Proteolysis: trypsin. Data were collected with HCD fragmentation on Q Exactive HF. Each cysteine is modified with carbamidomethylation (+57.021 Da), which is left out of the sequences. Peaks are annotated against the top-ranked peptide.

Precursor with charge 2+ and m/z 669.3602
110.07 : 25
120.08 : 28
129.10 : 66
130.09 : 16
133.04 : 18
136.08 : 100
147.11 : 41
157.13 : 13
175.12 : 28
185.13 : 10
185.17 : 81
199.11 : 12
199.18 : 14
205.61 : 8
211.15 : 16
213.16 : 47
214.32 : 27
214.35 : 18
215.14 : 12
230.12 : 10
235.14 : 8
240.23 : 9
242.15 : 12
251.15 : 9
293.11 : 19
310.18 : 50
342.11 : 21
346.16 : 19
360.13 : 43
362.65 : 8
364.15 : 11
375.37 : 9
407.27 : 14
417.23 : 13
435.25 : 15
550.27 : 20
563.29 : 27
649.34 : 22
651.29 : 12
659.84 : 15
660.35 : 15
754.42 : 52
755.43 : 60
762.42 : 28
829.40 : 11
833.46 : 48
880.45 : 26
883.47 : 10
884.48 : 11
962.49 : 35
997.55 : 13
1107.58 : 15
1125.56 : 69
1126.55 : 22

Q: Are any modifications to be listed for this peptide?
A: Nope.

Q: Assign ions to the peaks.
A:
m/z 129.10: y1-H2O
m/z 130.09: y1-NH3
m/z 133.04: Imm-C(cam)
m/z 136.08: Imm-Y
m/z 147.11: y1
m/z 157.13: internal AL-CO
m/z 185.13: internal AL
m/z 185.17: a2
m/z 213.16: b2
m/z 293.11: internal YE
m/z 364.15: internal YEA
m/z 417.23: y7++
m/z 550.27: y4
m/z 563.29: y9++
m/z 649.34: y5
m/z 762.42: y6
m/z 833.46: y7
m/z 962.49: y8
m/z 1125.56: y9

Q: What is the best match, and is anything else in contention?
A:
- LVYEALVDCKK, confident

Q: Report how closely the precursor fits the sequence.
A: theoretical_mz=669.3603; error=-0.2 ppm.

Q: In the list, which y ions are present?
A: y1, y4, y5, y6, y7, y8 and y9.

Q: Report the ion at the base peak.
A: That's Imm-Y at m/z 136.08, in other words the immonium ion of tyrosine.